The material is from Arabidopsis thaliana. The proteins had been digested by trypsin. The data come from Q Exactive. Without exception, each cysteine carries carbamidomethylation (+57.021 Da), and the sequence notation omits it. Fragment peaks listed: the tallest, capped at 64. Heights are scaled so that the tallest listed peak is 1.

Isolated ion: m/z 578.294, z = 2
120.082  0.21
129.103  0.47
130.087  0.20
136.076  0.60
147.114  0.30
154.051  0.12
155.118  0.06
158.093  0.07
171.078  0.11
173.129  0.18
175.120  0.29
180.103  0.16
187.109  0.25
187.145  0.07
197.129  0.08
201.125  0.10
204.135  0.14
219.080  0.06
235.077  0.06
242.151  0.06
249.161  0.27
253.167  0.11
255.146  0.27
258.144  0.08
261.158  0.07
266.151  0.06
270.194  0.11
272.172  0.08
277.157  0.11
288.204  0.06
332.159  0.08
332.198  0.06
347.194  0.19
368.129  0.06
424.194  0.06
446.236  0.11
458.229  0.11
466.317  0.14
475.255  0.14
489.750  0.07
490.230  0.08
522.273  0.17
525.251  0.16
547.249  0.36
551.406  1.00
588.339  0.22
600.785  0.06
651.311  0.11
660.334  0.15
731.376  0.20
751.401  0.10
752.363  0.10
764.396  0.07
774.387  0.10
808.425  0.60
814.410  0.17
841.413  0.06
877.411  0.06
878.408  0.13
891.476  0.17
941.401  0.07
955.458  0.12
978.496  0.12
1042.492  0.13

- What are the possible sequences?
  LSM[Oxidation]GYLQAEK
Estimated confidence: very high, 99%

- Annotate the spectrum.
  129.103,y1-H2O
130.087,y1-NH3
136.076,immonium Y
147.114,y1
173.129,a2
201.125,b2
258.144,y2-H2O
347.194,y3
368.129,internal M[Oxidation]GY
458.229,y4-NH3
475.255,y4
588.339,y5
751.401,y6
808.425,y7
955.458,y8
978.496,y9-CH4SO
1042.492,y9

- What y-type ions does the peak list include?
  y1, y3, y4, y5, y6, y7, y8 and y9.